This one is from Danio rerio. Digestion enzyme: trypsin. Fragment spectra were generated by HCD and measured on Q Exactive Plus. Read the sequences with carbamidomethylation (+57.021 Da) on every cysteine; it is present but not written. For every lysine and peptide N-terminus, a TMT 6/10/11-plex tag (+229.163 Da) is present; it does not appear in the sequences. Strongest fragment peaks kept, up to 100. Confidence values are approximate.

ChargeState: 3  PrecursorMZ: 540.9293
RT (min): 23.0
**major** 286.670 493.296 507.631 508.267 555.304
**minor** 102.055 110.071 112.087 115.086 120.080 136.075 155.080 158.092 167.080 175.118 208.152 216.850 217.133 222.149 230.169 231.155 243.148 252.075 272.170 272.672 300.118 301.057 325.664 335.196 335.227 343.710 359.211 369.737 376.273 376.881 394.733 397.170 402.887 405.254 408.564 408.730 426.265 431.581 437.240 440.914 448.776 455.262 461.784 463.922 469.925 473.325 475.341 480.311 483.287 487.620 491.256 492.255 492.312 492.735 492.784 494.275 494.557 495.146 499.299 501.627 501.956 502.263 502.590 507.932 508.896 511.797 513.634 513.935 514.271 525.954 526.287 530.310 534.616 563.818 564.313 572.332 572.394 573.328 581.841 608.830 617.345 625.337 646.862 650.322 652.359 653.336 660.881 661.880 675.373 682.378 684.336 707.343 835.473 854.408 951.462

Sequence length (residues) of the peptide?
A total of 12 residues.

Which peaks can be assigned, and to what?
495.146 y4; 222.149 b2++ +RG; 572.332 b3 +E; 286.670 b3++; 335.196 b4++ +P; 408.730 b5++ +F; 437.240 b6++ +G; 563.818 b8++ +PR; 300.118 y3-H3PO4; 397.170 y4-H3PO4; 650.322 y6-H3PO4; 325.664 y6-H3PO4++; 707.343 y7-H3PO4; 854.408 y8-H3PO4; 951.462 y9-H3PO4; 426.265 b2-NH3; 555.304 b3-NH3; 652.359 b4-NH3; 508.267 prec-H3PO4+++; 102.055 E immonium; 112.087 R-NH3 immonium; 120.080 F immonium; 230.169 whole tag

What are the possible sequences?
RGEPFGPRPPS[Phospho]D
Estimated confidence: 0.99
Alternatives: none found